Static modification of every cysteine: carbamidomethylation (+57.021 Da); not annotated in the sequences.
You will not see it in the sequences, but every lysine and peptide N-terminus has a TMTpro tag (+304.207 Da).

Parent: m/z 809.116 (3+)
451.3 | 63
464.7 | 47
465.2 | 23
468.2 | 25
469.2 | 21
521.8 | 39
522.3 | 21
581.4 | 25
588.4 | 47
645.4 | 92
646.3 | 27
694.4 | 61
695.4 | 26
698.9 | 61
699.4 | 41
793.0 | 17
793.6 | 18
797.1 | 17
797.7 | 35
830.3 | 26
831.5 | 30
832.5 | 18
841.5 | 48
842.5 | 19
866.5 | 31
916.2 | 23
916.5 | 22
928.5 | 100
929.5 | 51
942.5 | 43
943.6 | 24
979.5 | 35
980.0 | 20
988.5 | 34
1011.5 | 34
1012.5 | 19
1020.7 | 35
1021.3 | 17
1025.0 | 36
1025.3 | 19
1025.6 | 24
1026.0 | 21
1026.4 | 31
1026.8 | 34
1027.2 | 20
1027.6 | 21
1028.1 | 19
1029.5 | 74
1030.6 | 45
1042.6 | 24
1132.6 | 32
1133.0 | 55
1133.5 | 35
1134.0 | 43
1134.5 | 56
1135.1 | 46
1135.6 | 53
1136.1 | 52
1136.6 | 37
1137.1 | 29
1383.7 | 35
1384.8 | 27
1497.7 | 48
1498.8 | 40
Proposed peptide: YLLFTSPQENPWGHK
Confidence in the match: 0.99
Calculated mass: 2424.3087 Da
Explained intensity: 57%
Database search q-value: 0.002
Order not shown by the fragments: P7-E9
Annotation: 928.5 y5, 645.4 y3, 1029.5 b6, 451.3 y1, 698.9 y9++, 694.4 b3, 929.5 y5 iso1, 841.5 b4, 1497.7 b10, 588.4 y2, 464.7 y5++, 1030.6 b6 iso1, 942.5 b5, 1498.8 b10 iso1, 521.8 y6++, 979.5 y14++, 1383.7 b9, 988.5 b14++, 1011.5 b6-H2O, 866.5 y12++, 831.5 y4, 1384.8 b9 iso1, 646.3 y3 iso1, 695.4 b3 iso1, 581.4 b2, 468.2 b1, 1042.6 y6, 943.6 b5 iso1, 1012.5 b6-H2O iso1, 842.5 b4 iso1, 832.5 y4 iso1, 793.0 y11++

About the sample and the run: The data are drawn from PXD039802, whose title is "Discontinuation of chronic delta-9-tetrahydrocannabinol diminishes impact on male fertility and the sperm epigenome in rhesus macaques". Sample origin: Macaca mulatta. Conditions of this sample: run type: fraction series; material: seminal fluid; mixed conditions: pre-THC, moderate THC, heavy THC and post-discontinuation samples plus pooled reference. Digestion protease: trypsin. Instrument: Orbitrap Fusion. Fragment masses are of low resolution, good to about 0.5 m/z.